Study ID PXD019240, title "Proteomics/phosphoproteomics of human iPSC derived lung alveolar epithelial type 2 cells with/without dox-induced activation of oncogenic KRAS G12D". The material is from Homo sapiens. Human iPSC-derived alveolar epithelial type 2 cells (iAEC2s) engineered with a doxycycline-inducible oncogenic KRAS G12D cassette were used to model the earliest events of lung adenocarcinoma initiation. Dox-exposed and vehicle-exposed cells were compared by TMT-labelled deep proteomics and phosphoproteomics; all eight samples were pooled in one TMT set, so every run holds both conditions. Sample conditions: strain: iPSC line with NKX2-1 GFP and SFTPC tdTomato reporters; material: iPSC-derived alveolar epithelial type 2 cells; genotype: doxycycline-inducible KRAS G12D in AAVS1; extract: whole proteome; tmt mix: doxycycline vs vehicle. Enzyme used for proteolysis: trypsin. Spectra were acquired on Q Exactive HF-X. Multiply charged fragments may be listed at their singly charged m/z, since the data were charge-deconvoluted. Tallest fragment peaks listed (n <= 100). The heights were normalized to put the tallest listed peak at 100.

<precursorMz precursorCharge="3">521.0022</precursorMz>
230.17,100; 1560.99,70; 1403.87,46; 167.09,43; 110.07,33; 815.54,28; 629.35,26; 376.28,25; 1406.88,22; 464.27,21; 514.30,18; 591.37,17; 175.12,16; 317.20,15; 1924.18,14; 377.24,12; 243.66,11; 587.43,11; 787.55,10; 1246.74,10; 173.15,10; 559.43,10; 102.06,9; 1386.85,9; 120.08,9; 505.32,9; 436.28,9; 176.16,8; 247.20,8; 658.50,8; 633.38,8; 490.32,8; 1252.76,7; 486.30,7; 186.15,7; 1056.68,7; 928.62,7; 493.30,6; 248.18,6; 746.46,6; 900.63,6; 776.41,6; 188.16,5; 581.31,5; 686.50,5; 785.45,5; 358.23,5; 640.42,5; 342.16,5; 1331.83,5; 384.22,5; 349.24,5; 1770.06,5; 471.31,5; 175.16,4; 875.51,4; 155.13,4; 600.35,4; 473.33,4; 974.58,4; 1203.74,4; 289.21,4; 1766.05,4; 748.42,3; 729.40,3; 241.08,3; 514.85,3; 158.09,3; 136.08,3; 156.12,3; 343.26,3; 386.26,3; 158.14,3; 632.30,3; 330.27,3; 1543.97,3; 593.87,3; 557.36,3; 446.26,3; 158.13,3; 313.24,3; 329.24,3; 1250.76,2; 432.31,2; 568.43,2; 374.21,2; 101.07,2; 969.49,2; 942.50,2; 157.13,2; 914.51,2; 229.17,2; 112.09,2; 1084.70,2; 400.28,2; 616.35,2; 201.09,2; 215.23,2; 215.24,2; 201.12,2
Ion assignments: 376.28 y1, 505.32 y2, 633.38 y3, 746.46 y4, 875.51 y5, 974.58 y6, 587.43 b1, 686.50 b2, 815.54 b3, 928.62 b4, 1056.68 b5, 616.35 y3-NH3, 559.43 a1, 658.50 a2, 787.55 a3, 900.63 a4, 1560.99 parent, 101.07 imm Q, 102.06 imm E, 230.17 cleaved tag
ID: [+229.1629]-K[+229.1629]VELQEK[+229.1629] (99%)
Mods: a TMT 6/10/11-plex tag on the N-terminus, a TMT 6/10/11-plex tag on K1 and a TMT 6/10/11-plex tag on K7
Mass error: -0.5 ppm
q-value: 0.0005
Observed mass: 1559.985 Da